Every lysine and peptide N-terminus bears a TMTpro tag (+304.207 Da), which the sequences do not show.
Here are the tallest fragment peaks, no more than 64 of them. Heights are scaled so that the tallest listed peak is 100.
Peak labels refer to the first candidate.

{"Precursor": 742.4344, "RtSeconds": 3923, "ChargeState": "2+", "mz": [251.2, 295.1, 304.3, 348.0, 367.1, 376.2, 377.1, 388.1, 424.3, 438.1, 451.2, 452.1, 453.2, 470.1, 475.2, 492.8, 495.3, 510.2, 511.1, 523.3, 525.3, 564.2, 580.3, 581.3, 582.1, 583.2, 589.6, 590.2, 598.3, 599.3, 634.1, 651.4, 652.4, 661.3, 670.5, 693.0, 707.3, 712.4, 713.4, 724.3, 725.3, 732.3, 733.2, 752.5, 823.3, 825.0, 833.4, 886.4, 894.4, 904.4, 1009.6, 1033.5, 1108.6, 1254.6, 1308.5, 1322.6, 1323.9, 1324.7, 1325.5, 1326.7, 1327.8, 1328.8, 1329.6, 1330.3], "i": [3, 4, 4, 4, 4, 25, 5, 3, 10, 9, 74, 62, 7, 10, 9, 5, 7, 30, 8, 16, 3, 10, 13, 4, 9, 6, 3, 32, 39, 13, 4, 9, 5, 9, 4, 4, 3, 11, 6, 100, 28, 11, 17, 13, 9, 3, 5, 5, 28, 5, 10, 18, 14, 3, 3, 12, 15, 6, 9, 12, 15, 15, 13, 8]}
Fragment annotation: 451.2: y1, 580.3: y2, 651.4: y3, 752.5: y4, 823.3: y5, 894.4: y6, 1009.6: y7, 1108.6: y8, 376.2: b1, 475.2: b2, 590.2: b3, 661.3: b4, 732.3: b5, 833.4: b6, 904.4: b7, 1033.5: b8, 886.4: b7-H2O, 348.0: a1, 733.2: prec-H2O^2+, 377.1: b1 13C, 581.3: y2 13C
Ranking:
  AVDAATAEK (confident)
Modified residues: only the fixed ones; Molecular formula: C52[13C]14H112N12[15N]4O21; Precursor mass error: +0.2 ppm; Matched intensity: 37%; Cleavages seen: 8 of 8; Source protein: Immunoglobulin G-binding protein G (spg, P06654); Organism: Streptococcus sp.; Precursor neutral mass: 1482.854 Da; Specificity: one end was not made by the enzyme; Residues the ladder does not order: none

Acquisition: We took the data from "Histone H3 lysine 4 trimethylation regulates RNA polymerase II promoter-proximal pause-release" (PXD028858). Derived from Mus musculus. Experimental condition: strain: E14 embryonic stem cells, DPY30-mAID; material: cells; extract: immunoprecipitate; mixed conditions: vehicle (DMSO) 0 h and auxin 8 h; anti-RNA polymerase II and IgG control pull-downs. The digesting enzyme was trypsin. Acquisition: CID on Orbitrap Fusion Lumos. Fragment tolerance: 0.5 m/z.